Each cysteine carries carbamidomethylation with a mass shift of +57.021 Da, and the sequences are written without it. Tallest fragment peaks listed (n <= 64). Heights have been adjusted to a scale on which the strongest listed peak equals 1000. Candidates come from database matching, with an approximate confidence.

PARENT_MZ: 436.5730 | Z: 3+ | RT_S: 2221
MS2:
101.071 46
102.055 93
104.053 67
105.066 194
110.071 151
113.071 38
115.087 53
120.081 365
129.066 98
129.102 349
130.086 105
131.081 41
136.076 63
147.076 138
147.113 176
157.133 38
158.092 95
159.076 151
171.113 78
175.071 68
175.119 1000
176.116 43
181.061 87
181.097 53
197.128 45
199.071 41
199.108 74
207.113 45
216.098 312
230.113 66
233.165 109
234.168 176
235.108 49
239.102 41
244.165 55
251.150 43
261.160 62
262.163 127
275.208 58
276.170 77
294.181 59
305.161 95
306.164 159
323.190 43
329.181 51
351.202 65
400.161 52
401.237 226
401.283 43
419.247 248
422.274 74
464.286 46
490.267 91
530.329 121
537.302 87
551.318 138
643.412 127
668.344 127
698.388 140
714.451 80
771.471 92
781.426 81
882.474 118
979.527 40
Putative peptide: SQLPTIMDFKK
Conf.: 99%
Precursor mass error: +1.3 ppm
Matched intensity: 30%
Backbone bonds with an ion: 9 of 10
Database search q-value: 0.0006
Precursor neutral mass: 1306.697 Da
Residues whose order the peaks leave open: S1-Q2
Peak assignments:
| m/z | ion |
|---|---|
| 147.113 | y1 +K |
| 275.208 | y2 +K |
| 422.274 | y3 +F |
| 537.302 | y4 +D |
| 668.344 | y5 +M |
| 781.426 | y6 +I |
| 882.474 | y7 +T |
| 979.527 | y8 +P |
| 490.267 | y8^2 |
| 216.098 | b2 +SQ |
| 329.181 | b3 +L |
| 129.102 | y1-H2O |
| 130.086 | y1-NH3 |
| 199.071 | b2-NH3 |
| 101.071 | imm. Q |
| 104.053 | imm. M |
| 120.081 | imm. F |
Apparently also in the isolation window: TGALELLR, 2+, precursor 436.76. Ions: b2 159.076, y1 175.119, b3 230.113, y4 530.329, y5 643.412, y6 714.451, y7 771.471

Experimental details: Peptides were generated by digestion with trypsin. The mass spectrometer was Q Exactive HF-X.